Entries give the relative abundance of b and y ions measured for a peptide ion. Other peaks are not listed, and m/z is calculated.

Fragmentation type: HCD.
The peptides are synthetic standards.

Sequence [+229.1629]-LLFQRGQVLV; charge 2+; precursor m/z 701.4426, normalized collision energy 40
118.0863 4 = y1 | 231.1703 36 = y2 | 330.2387 1 = y3 | 343.2543 100 = b1 | 444.2869 23 = b5²⁺ | 456.3383 79 = b2
472.7976 14 = b6²⁺ | 536.8269 55 = b7²⁺ | 586.3611 31 = b8²⁺ | 603.4067 52 = b3 | 642.9031 16 = b9²⁺ | 671.4199 7 = y6
731.4653 34 = b4 | 799.4785 7 = y7 | 944.5879 11 = b6 | 946.5469 18 = y8 | 1059.6310 31 = y9 | 1072.6465 6 = b7
1171.7148 4 = b8

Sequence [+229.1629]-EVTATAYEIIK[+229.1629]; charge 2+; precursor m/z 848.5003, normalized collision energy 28
359.2128 52 = b1 | 376.2757 100 = y1 | 458.2812 45 = b2 | 489.3598 50 = y2 | 559.3289 32 = b3 | 602.4438 31 = y3
630.3660 36 = b4 | 731.4137 26 = b5 | 731.4865 14 = y4 | 802.4508 40 = b6 | 894.5498 40 = y5 | 965.5869 38 = y6
1066.6345 37 = y7 | 1094.5568 40 = b8 | 1137.6716 24 = y8 | 1207.6407 40 = b9 | 1238.7194 40 = y9 | 1320.7249 35 = b10
1337.7878 26 = y10

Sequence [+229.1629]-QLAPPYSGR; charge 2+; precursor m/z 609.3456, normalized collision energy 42
175.1190 31 = y1 | 232.1404 7 = y2 | 319.1725 8 = y3 | 338.6743 2 = y6²⁺ | 358.2288 93 = b1 | 471.3128 75 = b2
482.2358 4 = y4 | 542.3500 100 = b3 | 579.2885 12 = y5 | 639.4027 4 = b4 | 676.3413 54 = y6 | 747.3784 20 = y7
860.4625 19 = y8 | 899.5188 1 = b6

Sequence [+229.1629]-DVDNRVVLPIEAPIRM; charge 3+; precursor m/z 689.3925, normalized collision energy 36
150.0583 2 = y1 | 306.1594 2 = y2 | 345.1971 11 = b1 | 415.2219 22 = b5²⁺ | 444.2656 8 = b2 | 463.7600 5 = y8²⁺
464.7561 5 = b6²⁺ | 514.2903 13 = b7²⁺ | 516.2963 5 = y4 | 559.2925 100 = b3 | 570.8323 22 = b8²⁺ | 587.3334 28 = y5
619.3705 5 = y11²⁺ | 673.3354 2 = b4 | 675.9008 14 = b10²⁺ | 716.3760 11 = y6 | 740.4221 43 = b11²⁺ | 754.4425 99 = y13²⁺
775.9406 25 = b12²⁺ | 811.9560 2 = y14²⁺ | 824.4670 4 = b13²⁺ | 829.4600 6 = y7 | 861.4902 11 = y15²⁺ | 881.0090 4 = b14²⁺
926.5128 31 = y8 | 928.5049 2 = b6 | 1039.5969 9 = y9 | 1138.6653 6 = y10 | 1140.6575 3 = b8 | 1237.7102 5 = b9

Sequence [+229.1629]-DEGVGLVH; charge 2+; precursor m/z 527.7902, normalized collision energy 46
156.0768 100 = y1 | 255.1452 7 = y2 | 345.1971 21 = b1 | 474.2397 17 = b2 | 531.2612 45 = b3 | 630.3297 29 = b4
687.3511 77 = b5 | 800.4351 7 = b6

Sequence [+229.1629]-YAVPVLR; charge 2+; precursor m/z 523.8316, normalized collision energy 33
175.1190 100 = y1 | 288.2030 4 = y2 | 393.2336 15 = b1 | 464.2707 23 = b2 | 484.3242 14 = y4 | 563.3391 70 = b3
583.3926 6 = y5 | 654.4297 14 = y6 | 660.3918 2 = b4 | 759.4603 27 = b5 | 872.5443 12 = b6

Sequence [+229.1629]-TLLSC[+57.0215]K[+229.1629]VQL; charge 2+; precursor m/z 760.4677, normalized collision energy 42
331.2179 100 = b1 | 444.3019 90 = b2 | 557.3860 49 = b3 | 581.3569 41 = b6²⁺ | 630.8911 25 = b7²⁺ | 644.4180 32 = b4
694.9204 13 = b8²⁺ | 716.4868 20 = y4 | 804.4487 19 = b5 | 876.5175 18 = y5 | 963.5494 30 = y6 | 1076.6335 22 = y7
1189.7177 15 = y8

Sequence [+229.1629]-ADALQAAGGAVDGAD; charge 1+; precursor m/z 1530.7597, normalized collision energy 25
301.2073 4 = b1 | 416.2343 28 = b2 | 487.2714 9 = b3 | 600.3555 22 = b4 | 661.2787 4 = y8 | 728.4140 46 = b5
732.3159 2 = y9 | 799.4511 58 = b6 | 803.3530 3 = y10 | 870.4882 79 = b7 | 927.5097 23 = b8 | 931.4116 8 = y11
984.5312 24 = b9 | 1044.4956 2 = y12 | 1055.5682 45 = b10 | 1115.5327 4 = y13 | 1154.6367 56 = b11 | 1269.6637 100 = b12
1326.6851 12 = b13 | 1397.7222 39 = b14

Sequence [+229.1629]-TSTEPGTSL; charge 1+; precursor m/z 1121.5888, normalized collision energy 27
331.2179 6 = b1 | 418.2499 7 = b2 | 474.2558 16 = y5 | 519.2976 9 = b3 | 603.2985 2 = y6 | 648.3402 100 = b4
745.3929 4 = b5 | 791.3781 1 = y8 | 802.4144 5 = b6 | 903.4621 14 = b7 | 990.4941 10 = b8

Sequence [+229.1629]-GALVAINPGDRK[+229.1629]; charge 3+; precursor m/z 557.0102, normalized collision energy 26
266.6920 100 = y2²⁺ | 287.1917 3 = b1 | 358.2288 4 = b2 | 376.2757 5 = y1 | 401.2426 18 = y5²⁺ | 458.2641 5 = y6²⁺
471.3128 7 = b3 | 514.8062 3 = y7²⁺ | 532.3768 3 = y2 | 570.3813 13 = b4 | 599.8589 10 = y9²⁺ | 641.4184 22 = b5
647.3774 6 = b11²⁺ | 656.4009 32 = y10²⁺ | 691.9195 5 = y11²⁺ | 754.5024 11 = b6 | 801.4780 4 = y5 | 868.5453 14 = b7
915.5209 3 = y6 | 1137.6465 20 = b10